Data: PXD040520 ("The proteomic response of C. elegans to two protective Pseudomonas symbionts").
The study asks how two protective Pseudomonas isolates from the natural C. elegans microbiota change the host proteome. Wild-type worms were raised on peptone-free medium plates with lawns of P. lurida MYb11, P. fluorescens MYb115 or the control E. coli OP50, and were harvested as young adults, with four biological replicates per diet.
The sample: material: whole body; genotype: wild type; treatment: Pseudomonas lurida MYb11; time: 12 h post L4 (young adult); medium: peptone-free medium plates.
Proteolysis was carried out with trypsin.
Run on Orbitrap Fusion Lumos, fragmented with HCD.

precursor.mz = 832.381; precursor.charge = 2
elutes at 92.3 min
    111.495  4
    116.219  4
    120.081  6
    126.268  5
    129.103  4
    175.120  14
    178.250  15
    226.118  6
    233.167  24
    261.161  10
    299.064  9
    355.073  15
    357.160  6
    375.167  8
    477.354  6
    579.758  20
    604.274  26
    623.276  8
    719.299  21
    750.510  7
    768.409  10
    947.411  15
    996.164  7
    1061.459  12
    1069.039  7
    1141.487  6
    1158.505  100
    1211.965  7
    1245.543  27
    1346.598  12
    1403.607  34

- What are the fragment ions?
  {"y1+ +R": 175.120, "y5+": 604.274, "y6+ +D": 719.299, "y8+ +DI": 947.411, "y9+ +N": 1061.459, "y10+ +P": 1158.505, "y10++": 579.758, "y11+ +S": 1245.543, "y11++": 623.276, "y12+ +T": 1346.598, "y13+ +G": 1403.607, "b2+ +IF": 261.161, "y10-NH3+": 1141.487, "a2+": 233.167, "imm(F)": 120.081}

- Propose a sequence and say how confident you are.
  1. IFGTSPNDIDNAEDR (prob. 0.99)

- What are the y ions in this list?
  y1, y5, y6, y8, y9, y10, y11, y12 and y13.

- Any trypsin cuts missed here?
  No site was missed.

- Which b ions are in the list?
  b2.

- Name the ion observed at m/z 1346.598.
  The ion at m/z 1346.598 is y12+, corresponding to the last 12 residues (TSPNDIDNAEDR), charge 1+.